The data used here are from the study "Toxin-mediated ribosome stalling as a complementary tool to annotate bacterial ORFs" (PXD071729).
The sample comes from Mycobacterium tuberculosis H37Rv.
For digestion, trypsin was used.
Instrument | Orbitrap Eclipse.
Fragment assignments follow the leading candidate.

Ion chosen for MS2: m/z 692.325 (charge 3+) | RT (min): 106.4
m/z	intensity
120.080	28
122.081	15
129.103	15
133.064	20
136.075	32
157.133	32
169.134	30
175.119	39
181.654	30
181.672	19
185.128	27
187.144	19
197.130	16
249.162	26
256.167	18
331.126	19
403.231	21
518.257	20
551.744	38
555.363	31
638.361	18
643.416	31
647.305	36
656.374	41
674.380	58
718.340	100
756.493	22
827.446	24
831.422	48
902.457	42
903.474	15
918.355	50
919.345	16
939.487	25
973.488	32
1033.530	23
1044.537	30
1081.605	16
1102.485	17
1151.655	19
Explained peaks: y1+ (175.12); int(AIA) (256.17); y3+ (403.23); y4+ (518.26); y5+ (647.31); y6+ (718.34); y7+ (831.42); y8+ (902.46); b8+ (918.36); y9+ (973.49); y10+ (1044.54); b10+ (1102.49)
Likeliest peptide: LMDENEDAIAAALAEDLDR
Estimated probability: 0.99
Lower-ranked matches: -
Formula: C85H139N23O35S | Intensity explained: 39% | Neutral mass: 2073.953 Da